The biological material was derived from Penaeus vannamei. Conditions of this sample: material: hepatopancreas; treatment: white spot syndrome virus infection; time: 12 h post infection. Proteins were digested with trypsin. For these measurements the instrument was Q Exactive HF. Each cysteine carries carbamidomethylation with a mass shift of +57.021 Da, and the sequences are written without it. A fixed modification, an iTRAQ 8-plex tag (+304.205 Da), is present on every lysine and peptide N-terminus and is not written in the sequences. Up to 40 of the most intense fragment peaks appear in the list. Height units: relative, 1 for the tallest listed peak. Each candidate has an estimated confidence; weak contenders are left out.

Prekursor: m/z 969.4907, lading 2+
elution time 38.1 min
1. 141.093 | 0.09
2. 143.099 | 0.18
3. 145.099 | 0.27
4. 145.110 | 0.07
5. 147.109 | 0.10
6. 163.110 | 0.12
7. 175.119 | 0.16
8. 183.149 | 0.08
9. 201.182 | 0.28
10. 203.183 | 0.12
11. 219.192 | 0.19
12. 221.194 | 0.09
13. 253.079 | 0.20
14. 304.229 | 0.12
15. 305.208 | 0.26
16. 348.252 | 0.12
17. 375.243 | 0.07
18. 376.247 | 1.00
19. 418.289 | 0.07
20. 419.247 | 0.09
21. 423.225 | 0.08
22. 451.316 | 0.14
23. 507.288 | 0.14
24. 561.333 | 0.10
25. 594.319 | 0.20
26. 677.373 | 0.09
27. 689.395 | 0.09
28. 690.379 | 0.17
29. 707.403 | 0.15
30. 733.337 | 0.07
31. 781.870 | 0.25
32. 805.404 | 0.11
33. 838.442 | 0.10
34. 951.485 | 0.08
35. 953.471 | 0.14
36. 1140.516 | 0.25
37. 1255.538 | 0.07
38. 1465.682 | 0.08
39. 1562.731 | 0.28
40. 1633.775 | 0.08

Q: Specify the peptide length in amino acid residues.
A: 15 residues.

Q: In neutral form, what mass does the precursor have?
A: 1936.967 Da, where the mass equals 2 times (m/z − 1.00728).

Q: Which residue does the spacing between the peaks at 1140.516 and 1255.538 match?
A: Here the gap is 115.022, a match for aspartate (D) with its residue mass of 115.027.

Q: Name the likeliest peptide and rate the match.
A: APPLDGYDDESSIVR
Assignment confidence: 99%

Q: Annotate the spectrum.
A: 376.247 -> b1+, 1562.731 -> y14+, 781.870 -> y14++, 1140.516 -> y10+, 690.379 -> y6+, 175.119 -> y1+, 348.252 -> a1+, 805.404 -> y7+, 561.333 -> y5+, 1465.682 -> y13+, 423.225 -> int. PPLD, 733.337 -> y13++, 1255.538 -> y11+

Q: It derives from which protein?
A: Uncharacterized protein (C7M84_010957, A0A3R7PG71), residues 268 to 282.

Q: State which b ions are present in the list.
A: b1.

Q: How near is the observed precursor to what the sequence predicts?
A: The m/z calculates to 969.4915, so the error is -0.8 ppm.

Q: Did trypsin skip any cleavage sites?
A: It has none.